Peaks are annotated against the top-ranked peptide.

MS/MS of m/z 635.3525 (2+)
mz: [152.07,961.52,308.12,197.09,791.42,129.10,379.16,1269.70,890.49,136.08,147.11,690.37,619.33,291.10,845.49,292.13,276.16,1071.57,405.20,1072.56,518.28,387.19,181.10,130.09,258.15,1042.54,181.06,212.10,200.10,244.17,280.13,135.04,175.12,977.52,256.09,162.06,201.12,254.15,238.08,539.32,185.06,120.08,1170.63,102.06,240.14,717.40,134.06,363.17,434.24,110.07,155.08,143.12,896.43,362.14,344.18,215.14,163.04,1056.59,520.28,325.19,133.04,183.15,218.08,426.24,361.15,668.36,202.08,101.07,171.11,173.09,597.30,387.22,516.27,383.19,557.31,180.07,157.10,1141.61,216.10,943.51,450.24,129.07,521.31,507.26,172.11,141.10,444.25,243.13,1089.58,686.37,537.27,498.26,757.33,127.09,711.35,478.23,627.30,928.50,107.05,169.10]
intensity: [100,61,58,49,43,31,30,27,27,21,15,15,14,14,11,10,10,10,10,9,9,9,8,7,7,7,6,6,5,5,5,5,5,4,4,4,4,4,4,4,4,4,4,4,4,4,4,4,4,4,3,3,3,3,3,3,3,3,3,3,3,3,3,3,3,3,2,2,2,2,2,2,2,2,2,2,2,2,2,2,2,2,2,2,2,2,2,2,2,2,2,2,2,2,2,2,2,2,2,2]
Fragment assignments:
147.11: y1 +K
507.26: y4 +SC[Carbamidomethyl]L
717.40: y6 +PL
928.50: y8 +PN
1042.54: y10 +GG
1141.61: y11 +V
129.10: y1-H2O
130.09: y1-NH3
325.19: b4-NH3
1269.70: precursor
133.04: Imm-C(cam)
Suggested sequence: KVGGPNPLSC[Carbamidomethyl]LK
Confidence in the match: 0.75
Close rivals: VGGPNPLSC[Carbamidomethyl]LKK [0.15]
Neutral mass: 1268.690 Da

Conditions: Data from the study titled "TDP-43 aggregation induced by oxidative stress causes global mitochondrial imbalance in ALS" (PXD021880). The origin of the sample is Mus musculus. Proteolysis: trypsin. Spectra from Q Exactive HF. Fragments with a clear isotope pattern were recalculated as singly charged ions.